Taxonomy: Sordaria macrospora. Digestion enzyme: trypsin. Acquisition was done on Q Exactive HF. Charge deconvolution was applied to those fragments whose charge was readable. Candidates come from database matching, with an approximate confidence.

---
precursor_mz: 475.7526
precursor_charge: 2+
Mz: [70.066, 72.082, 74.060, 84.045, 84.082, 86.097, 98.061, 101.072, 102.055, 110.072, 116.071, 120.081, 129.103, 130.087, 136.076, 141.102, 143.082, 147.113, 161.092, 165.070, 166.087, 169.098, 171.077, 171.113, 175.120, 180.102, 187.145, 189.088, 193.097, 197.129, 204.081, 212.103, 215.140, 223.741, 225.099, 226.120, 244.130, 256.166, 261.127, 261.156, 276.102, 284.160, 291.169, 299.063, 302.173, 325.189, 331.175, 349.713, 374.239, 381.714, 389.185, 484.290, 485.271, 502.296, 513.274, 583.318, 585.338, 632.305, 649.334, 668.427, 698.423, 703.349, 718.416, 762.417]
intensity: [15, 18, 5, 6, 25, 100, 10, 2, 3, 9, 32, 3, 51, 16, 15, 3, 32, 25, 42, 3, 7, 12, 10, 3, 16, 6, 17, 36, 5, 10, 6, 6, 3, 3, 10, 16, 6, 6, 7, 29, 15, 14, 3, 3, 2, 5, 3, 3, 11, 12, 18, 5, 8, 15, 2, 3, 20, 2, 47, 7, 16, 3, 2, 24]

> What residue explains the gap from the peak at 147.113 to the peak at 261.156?
The match is asparagine (N): gap 114.043, residue mass 114.043.

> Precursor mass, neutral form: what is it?
The expression (m/z − 1.00728) × 2 evaluates to 949.491 Da.

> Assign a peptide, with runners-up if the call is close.
* STIM[Oxidation]QLNK	0.99

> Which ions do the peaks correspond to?
74.06 imm T | 84.05 imm Q-NH3 | 84.08 imm K-NH3 | 86.10 imm L/I | 101.07 imm Q | 129.10 y1-H2O | 130.09 y1-NH3 | 147.11 y1 | 161.09 a2 | 171.08 b2-H2O | 187.15 internal TI-CO | 189.09 b2 | 197.13 internal TI-H2O | 215.14 internal TI | 244.13 y2-NH3 | 261.13 internal IM[Oxidation] | 261.16 y2 | 276.10 internal M[Oxidation]Q | 284.16 b3-H2O | 302.17 b3 | 349.71 y6-CH4SO++ | 374.24 y3 | 381.71 y6++ | 389.19 internal IM[Oxidation]Q | 484.29 y4-H2O | 485.27 y4-NH3 | 502.30 y4 | 585.34 y5-CH4SO | 632.31 y5-NH3 | 649.33 y5 | 698.42 y6-CH4SO | 762.42 y6

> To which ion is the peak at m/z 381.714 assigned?
That's y6++ at m/z 381.714, in other words the last 6 residues (IMQLNK), charge 2+.

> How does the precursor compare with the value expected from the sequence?
Theory gives m/z 475.7524; the error is then +0.4 ppm.

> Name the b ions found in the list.
b2 and b3.